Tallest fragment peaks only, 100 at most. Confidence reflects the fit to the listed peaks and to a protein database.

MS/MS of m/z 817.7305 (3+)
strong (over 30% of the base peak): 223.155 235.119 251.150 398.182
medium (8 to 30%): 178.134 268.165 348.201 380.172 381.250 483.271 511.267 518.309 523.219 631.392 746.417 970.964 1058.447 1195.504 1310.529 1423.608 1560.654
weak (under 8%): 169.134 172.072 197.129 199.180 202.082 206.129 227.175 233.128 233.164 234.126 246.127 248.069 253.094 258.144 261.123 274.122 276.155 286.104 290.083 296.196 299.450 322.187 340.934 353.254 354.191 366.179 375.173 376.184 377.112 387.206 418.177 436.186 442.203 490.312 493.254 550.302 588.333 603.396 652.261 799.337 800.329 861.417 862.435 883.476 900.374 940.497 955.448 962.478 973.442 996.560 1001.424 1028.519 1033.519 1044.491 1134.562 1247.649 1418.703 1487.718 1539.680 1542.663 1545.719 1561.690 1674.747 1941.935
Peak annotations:
276.16  y2 +EK
436.19  y3 +C[+57.0215]
523.22  y4 +S
652.26  y5 +E
799.34  y6 +F
900.37  y7 +T
1001.42  y8 +T
1058.45  y9 +G
1195.50  y10 +H
1310.53  y11 +D
1423.61  y12 +L
970.96  y17^2
261.12  b2 +YP
398.18  b3 +H
511.27  b4 +I
258.14  y2-18
418.18  y3-18
1542.66  y13-18
380.17  b3-18
493.25  b4-18
233.13  a2
483.27  a4
268.17  PVA internal
322.19  ALH internal
348.20  PHI internal
366.18  HLD internal
377.11  ESC[+57.0215] internal
381.25  IPVA internal
518.31  PVALH internal
631.39  PVALHL internal
Putative peptide: YPHIPVALHLDHGTTFESC[+57.0215]EK
Estimated confidence: 0.99
Calculated monoisotopic mass: 2450.1689 Da; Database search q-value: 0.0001; Protein match: Fructose-bisphosphate aldolase (fba, P56109); Protein's organism: Helicobacter pylori

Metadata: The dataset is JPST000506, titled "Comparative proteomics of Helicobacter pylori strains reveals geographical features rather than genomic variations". Experimental condition: organism: Helicobacter pylori. Proteolytic enzyme: trypsin.